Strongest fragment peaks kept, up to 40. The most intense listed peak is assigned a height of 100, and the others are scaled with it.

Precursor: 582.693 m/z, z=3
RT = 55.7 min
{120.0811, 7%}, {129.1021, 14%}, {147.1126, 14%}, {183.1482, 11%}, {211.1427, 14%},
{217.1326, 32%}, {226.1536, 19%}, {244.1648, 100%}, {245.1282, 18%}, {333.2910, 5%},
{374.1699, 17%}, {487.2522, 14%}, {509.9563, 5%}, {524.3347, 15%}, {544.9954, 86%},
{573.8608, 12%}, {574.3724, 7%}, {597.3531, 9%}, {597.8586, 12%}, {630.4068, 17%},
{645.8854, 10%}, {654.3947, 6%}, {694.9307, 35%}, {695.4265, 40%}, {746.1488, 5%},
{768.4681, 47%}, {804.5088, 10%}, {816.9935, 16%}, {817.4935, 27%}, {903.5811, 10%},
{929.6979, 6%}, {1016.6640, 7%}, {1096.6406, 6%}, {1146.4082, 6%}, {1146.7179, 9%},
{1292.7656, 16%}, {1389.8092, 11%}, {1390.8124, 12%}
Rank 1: IPFEIVGIRPLAPVPK - near certain
Monoisotopic mass: 1745.0604 Da; Matched intensity: 80%; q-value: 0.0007; From protein: Bromo domain-containing protein (swsn-9, Q17581); Location: 266-281; Neutral mass: 1745.057 Da
Interpreted peaks: {"244.1648": "y2+", "544.9954": "y15+++", "768.4681": "y14++", "695.4265": "y13++ isotope", "694.9307": "y13++", "217.1326": "int(PF-CO)", "817.4935": "y15++ isotope", "226.1536": "y2-H2O+", "245.1282": "int(PF)", "630.4068": "y12++", "374.1699": "int(PFE)", "816.9935": "y15++", "524.3347": "y10++", "487.2522": "b4+", "147.1126": "y1+", "129.1021": "y1-H2O+", "211.1427": "b2+", "573.8608": "y11++", "183.1482": "a2+", "1146.7179": "y11+", "120.0811": "imm. F"}

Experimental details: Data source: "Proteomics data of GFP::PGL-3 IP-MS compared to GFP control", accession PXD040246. organism=Caenorhabditis elegans. Experimental condition: material: embryos; treatment: heat stress (26 °C); extract: GFP-Trap immunoprecipitation. Proteins were subjected to digestion with trypsin. The fragmentation method was HCD, and the measurements were made on Orbitrap Exploris 480.